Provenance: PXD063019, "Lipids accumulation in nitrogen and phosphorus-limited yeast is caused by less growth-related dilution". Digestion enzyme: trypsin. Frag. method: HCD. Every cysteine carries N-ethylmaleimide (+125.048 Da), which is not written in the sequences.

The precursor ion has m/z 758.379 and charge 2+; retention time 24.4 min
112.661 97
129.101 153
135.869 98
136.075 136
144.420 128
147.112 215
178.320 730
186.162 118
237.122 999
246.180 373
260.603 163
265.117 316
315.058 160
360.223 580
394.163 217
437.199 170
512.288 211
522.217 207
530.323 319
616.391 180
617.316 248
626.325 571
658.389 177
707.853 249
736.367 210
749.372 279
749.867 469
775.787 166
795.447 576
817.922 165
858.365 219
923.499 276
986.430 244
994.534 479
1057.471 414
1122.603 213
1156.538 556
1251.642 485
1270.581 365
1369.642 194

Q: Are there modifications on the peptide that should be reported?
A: None.

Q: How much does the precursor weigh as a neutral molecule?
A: The expression (m/z − 1.00728) × 2 evaluates to 1514.743 Da.

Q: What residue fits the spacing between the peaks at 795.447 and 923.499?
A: The spacing comes out at 128.052. That corresponds to glutamine (Q), residue mass 128.059.

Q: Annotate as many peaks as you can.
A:
129.101	y1-H2O
136.075	Imm-Y
147.112	y1
237.122	a2
246.180	y2
265.117	b2
360.223	y3
394.163	b3
522.217	b4
530.323	y5
617.316	y11-H2O 2+
626.325	y11 2+
658.389	y6
707.853	y12 2+
749.372	parent-H2O 2+
749.867	parent-NH3 2+
795.447	y7
858.365	b7
923.499	y8
986.430	b8
994.534	y9
1057.471	b9
1122.603	y10
1156.538	b10
1251.642	y11
1270.581	b11
1369.642	b12

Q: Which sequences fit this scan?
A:
1) TYEQAQHQAVNVK (0.99)

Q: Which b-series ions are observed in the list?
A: b2, b3, b4, b7, b8, b9, b10, b11 and b12.

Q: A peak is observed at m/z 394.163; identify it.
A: Peak at m/z 394.163, assigned b3: the first 3 residues (TYE), charge 1+.